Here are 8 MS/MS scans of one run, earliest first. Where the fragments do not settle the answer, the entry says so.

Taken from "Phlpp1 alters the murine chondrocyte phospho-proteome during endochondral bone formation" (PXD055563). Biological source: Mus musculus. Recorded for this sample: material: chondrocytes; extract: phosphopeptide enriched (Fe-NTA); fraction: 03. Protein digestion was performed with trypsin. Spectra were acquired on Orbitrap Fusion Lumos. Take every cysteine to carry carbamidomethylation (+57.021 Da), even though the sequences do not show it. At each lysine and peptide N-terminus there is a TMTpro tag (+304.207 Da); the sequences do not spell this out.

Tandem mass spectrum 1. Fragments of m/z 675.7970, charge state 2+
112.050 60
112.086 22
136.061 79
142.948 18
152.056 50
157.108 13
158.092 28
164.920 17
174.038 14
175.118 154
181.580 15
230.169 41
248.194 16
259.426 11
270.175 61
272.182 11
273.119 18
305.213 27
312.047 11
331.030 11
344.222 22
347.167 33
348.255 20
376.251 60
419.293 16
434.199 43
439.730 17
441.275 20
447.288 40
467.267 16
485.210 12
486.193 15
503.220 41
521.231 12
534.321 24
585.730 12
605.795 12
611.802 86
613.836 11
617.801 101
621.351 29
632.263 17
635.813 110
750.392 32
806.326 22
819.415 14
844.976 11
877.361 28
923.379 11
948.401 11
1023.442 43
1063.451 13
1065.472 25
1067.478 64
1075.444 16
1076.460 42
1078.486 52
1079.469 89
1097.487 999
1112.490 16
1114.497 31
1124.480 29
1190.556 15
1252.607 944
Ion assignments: y1 +R at 175.118 | y3 +GD at 347.167 | y4 +S at 434.199 | b1 +A at 376.251 | b2 +A at 447.288 | b3 +S at 534.321 | b4 +S at 621.351 | b5 +E at 750.392 | y1-H2O at 157.108 | y1-NH3 at 158.092 | y2-NH3 at 273.119 | y5-H3PO4 at 503.220 | y6-H3PO4 at 632.263 | y8-H3PO4 at 806.326 | y9-H3PO4 at 877.361 | b6-H3PO4 at 819.415 | b9-H3PO4 at 1078.486 | a1 at 348.255 | a2 at 419.293 | Imm-R-NH3 at 112.086 | intact tag at 305.213
Proposed peptides:
#1 AASSES(+79.97)SGDR - 98%
Mass error: +0.7 ppm
Species: Mus musculus

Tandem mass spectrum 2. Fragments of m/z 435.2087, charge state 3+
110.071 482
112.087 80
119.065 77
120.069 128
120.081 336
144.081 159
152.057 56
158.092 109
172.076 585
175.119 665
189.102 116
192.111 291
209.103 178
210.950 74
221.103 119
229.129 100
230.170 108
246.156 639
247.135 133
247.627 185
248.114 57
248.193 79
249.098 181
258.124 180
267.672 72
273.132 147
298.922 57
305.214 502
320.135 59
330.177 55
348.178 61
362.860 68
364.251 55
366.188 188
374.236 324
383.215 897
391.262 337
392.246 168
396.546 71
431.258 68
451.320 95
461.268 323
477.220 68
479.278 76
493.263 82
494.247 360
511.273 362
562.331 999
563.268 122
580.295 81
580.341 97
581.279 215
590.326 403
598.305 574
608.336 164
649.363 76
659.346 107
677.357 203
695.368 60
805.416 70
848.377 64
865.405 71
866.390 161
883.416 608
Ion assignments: y1 +R at 175.119 | y2 +A at 246.156 | y3 +H at 383.215 | y3^2+ at 192.111 | y4 +Q at 511.273 | y5 +S at 598.305 | b1 +S at 392.246 | y1-NH3 at 158.092 | y2-NH3 at 229.129 | y3-NH3 at 366.188 | y4-H2O at 493.263 | y4-NH3 at 494.247 | y4-NH3^2+ at 247.627 | y5-H2O at 580.295 | y5-NH3 at 581.279 | b2-H3PO4 at 461.268 | b3-H3PO4 at 608.336 | b4-H3PO4 at 695.368 | a1 at 364.251 | internal HA at 209.103 | Imm-H at 110.071 | Imm-R-NH3 at 112.087 | Imm-F at 120.081 | intact tag at 305.214
Proposed peptides:
#1 SS(+79.97)FSQHAR - 90%
#2 S(+79.97)SFSQHAR - 10%
Mass error: +0.0 ppm
Species: Mus musculus

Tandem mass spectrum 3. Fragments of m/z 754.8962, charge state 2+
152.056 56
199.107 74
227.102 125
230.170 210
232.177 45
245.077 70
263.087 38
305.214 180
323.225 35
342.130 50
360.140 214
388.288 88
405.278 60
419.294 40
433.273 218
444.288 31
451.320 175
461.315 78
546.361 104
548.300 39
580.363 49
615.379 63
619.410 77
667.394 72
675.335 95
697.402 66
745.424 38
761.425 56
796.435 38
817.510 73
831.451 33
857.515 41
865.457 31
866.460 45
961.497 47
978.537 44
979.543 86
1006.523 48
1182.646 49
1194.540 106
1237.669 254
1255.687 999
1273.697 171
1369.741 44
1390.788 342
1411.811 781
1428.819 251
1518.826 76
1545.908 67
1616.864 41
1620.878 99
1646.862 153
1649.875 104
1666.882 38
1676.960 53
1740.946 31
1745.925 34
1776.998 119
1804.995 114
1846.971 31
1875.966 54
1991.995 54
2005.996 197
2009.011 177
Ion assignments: y1 +K at 451.320 | y2 +E at 580.363 | y3 +S at 667.394 | y4 +E at 796.435 | b1 +Q at 433.273 | b2 +L at 546.361 | y5-H3PO4 at 865.457 | y6-H3PO4 at 978.537 | b3-H3PO4 at 615.379 | b5-H3PO4 at 831.451 | a1 at 405.278 | intact tag at 305.214
Proposed peptides:
#1 QLS(+79.97)ESEK - 90%
Mass error: -0.1 ppm
Species: Mus musculus

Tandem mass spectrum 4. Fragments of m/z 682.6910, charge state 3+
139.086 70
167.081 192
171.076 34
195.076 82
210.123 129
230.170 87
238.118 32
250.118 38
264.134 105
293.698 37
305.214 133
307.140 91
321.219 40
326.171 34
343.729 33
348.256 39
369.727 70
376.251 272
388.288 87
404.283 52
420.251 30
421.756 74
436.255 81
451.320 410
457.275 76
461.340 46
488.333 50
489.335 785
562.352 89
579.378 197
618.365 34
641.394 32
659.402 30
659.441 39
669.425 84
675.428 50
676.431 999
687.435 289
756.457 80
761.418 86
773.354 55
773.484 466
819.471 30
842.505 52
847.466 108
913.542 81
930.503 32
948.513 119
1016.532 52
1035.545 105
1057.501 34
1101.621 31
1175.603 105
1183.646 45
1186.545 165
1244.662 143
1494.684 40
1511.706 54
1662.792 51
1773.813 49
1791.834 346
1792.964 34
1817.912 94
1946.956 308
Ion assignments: y1 +K at 451.320 | y2 +Q at 579.378 | y3 +P at 676.431 | y4 +P at 773.484 | b1 +A at 376.251 | b2 +L at 489.335 | b4 +PT at 687.435 | b5 +C at 847.466 | b6 +T at 948.513 | b7 +S at 1035.545 | y2-NH3 at 562.352 | y3-NH3 at 659.402 | y4-NH3 at 756.457 | y5-H3PO4 at 842.505 | y5-H3PO4^2+ at 421.756 | y6-H3PO4 at 913.542 | y6-H3PO4^2+ at 457.275 | y8-H3PO4 at 1101.621 | b4-H2O at 669.425 | b6-H2O at 930.503 | b9-H3PO4 at 1175.603 | a1 at 348.256 | a2 at 461.340 | a4 at 659.441 | a5 at 819.471 | intact tag at 305.214
Proposed peptides:
#1 ALPTCTSAS(+79.97)PPQK - 99%
Mass error: -0.1 ppm

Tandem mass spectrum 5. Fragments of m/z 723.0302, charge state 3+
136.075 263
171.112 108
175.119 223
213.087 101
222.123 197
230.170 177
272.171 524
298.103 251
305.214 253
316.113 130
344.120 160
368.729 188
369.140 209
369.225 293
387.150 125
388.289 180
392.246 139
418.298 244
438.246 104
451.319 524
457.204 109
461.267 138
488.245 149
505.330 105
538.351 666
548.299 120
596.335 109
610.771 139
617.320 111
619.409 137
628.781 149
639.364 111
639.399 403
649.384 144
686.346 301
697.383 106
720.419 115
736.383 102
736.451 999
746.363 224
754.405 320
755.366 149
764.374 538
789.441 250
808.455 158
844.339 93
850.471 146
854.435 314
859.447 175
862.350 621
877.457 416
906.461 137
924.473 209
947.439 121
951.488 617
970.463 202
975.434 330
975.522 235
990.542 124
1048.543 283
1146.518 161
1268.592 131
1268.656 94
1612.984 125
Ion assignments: y1 +K at 451.319 | y2 +S at 538.351 | y3 +T at 639.399 | y4 +P at 736.451 | y4^2+ at 368.729 | b1 +S at 392.246 | b5 at 862.350 | b6 +I at 975.434 | b2-H3PO4 at 461.267 | b3-H3PO4 at 548.299 | b5-H3PO4 at 764.374 | b5-H2O at 844.339 | b6-H3PO4 at 877.457 | b7-H3PO4 at 990.542 | a6 at 947.439 | internal GGND at 344.120 | intact tag at 305.214
Proposed peptides:
#1 SS(+79.97)SSEILGGNDPTSK - 55%
#2 SSS(+79.97)SEILGGNDPTSK - 35%
#3 SSSS(+79.97)EILGGNDPTSK - 10%
Species: Mus musculus

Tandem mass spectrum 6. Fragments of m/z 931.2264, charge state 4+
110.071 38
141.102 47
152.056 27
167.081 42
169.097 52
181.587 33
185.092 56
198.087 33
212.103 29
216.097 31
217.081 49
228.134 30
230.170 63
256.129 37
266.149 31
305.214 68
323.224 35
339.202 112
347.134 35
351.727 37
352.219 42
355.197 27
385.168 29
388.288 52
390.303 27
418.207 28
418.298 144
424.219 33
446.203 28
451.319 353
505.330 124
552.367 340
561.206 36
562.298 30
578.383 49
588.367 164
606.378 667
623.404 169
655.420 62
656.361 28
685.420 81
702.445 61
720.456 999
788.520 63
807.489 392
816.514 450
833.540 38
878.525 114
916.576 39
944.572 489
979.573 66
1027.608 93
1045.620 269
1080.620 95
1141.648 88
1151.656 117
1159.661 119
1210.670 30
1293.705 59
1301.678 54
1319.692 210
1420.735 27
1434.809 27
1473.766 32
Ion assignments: y1 +K at 451.319 | y2 +T at 552.367 | y3 +A at 623.404 | y4 +P at 720.456 | y5 +S at 807.489 | y6 +A at 878.525 | y7 +T at 979.573 | y8 +T at 1080.620 | y9 +A at 1151.656 | y12 +PSV at 1434.809 | b1 +L at 418.298 | b2 +S at 505.330 | b3 +T at 606.378 | b5 +PL at 816.514 | b6 +Q at 944.572 | b7 +T at 1045.620 | b8 +N at 1159.661 | b9 +C at 1319.692 | b10 +T at 1420.735 | y4-H2O at 702.445 | y4-H2O^2+ at 351.727 | y4-NH3^2+ at 352.219 | b3-H2O at 588.367 | b4-H2O at 685.420 | b7-H2O at 1027.608 | b8-H2O at 1141.648 | b9-H2O at 1301.678 | b11-H2O at 1473.766 | a1 at 390.303 | a3 at 578.383 | a5 at 788.520 | a6 at 916.576 | internal PA-CO at 141.102 | internal PS-H2O at 167.081 | internal PA at 169.097 | internal PS at 185.092 | internal TN-H2O at 198.087 | internal TN at 216.097 | internal SE at 217.081 | internal VQ at 228.134 | internal ASP at 256.129 | internal PLQ at 339.202 | internal PSVA at 355.197 | intact tag at 305.214
Proposed peptides:
#1 LSTPLQTNCTASESVVQS(+79.97)PSVATTASPATK - 60%
#2 LSTPLQTNCTASES(+79.97)VVQSPSVATTASPATK - 15%
#3 LSTPLQTNCTAS(+79.97)ESVVQSPSVATTASPATK - 15%
Species: Mus musculus

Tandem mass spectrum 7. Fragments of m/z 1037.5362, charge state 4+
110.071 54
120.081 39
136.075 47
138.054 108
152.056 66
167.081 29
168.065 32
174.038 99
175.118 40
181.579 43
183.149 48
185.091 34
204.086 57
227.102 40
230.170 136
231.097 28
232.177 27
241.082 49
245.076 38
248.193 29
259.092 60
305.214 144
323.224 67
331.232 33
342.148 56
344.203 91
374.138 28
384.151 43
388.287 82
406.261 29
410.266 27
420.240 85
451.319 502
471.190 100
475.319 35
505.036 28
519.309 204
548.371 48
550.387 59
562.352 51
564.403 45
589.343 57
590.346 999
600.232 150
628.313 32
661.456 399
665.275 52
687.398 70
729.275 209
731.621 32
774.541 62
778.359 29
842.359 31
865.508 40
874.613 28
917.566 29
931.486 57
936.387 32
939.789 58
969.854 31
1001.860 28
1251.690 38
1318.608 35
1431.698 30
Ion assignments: y1 +K at 451.319 | y2 +I at 564.403 | y3 +P at 661.456 | y3^2+ at 331.232 | y4 +L at 774.541 | b1 +D at 420.240 | b2 +V at 519.309 | b3 +A at 590.346 | b4 +P at 687.398 | b6 +PM(+15.99) at 931.486 | b9 +EEE at 1318.608 | b10 +I at 1431.698 | a3 at 562.352 | internal ET at 231.097 | internal EE-H2O at 241.082 | internal EE at 259.092 | internal PPM(+15.99) at 342.148 | internal PM(+15.99)E at 374.138 | internal PGND at 384.151 | internal PPM(+15.99)E at 471.190 | internal PPM(+15.99)EE at 600.232 | internal PPM(+15.99)EEE at 729.275 | intact tag at 305.214
Proposed peptides:
#1 DVAPPM(+15.99)EEEIVPGNDTTS(+79.97)PKETETTLPIK - 45%
#2 DVAPPM(+15.99)EEEIVPGNDTTSPKET(+79.97)ETTLPIK - 10%
#3 DVAPPM(+15.99)EEEIVPGNDTTSPKETET(+79.97)TLPIK - 10%
#4 DVAPPM(+15.99)EEEIVPGNDT(+79.97)TSPKETETTLPIK - 5%
#5 something else - 30%

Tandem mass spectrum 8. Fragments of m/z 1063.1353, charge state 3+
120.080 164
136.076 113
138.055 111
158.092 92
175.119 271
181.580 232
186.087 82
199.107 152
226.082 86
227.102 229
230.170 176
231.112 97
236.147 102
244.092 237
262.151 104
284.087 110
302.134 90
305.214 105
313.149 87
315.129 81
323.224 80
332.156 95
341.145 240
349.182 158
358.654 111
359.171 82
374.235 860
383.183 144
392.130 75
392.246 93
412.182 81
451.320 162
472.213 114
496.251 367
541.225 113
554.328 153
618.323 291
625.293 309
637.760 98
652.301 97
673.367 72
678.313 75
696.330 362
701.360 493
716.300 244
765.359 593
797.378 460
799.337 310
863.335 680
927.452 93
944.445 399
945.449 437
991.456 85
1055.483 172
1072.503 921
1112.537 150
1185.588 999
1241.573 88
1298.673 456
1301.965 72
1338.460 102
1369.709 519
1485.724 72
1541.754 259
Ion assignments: y1 +R at 175.119 | y2 +S at 262.151 | y3 +S at 349.182 | y4 +F at 496.251 | y5 +E at 625.293 | y5^2+ at 313.149 | y6 +A at 696.330 | y7 +T at 797.378 | y8 +F at 944.445 | y9 +Q at 1072.503 | y10 +L at 1185.588 | y11 +L at 1298.673 | y12 +A at 1369.709 | y14 +GD at 1541.754 | b1 +S(+79.97) at 472.213 | b3 +PM(+15.99) at 716.300 | b4 +M(+15.99) at 863.335 | y1-NH3 at 158.092 | y3-NH3 at 332.156 | y6-H2O at 678.313 | y9-NH3 at 1055.483 | b3-H3PO4 at 618.323 | b3-CH4SO at 652.301 | b4-H3PO4 at 765.359 | b4-CH4SO at 799.337 | b6-H3PO4 at 991.456 | internal NA at 186.087 | internal PE-CO at 199.107 | internal EN-H2O at 226.082 | internal PE at 227.102 | internal EN at 244.092 | internal TAE at 302.134 | internal ENA at 315.129 | internal PEN at 341.145 | internal PM(+15.99)M(+15.99) at 392.130 | internal PENA at 412.182 | internal PENAE at 541.225 | Imm-F at 120.080 | intact tag at 305.214 | y8 13C at 945.449
Proposed peptides:
#1 S(+79.97)PM(+15.99)M(+15.99)PENAENEGDALLQFTAEFSSR - 99%
Mass error: -0.2 ppm
Species: Mus musculus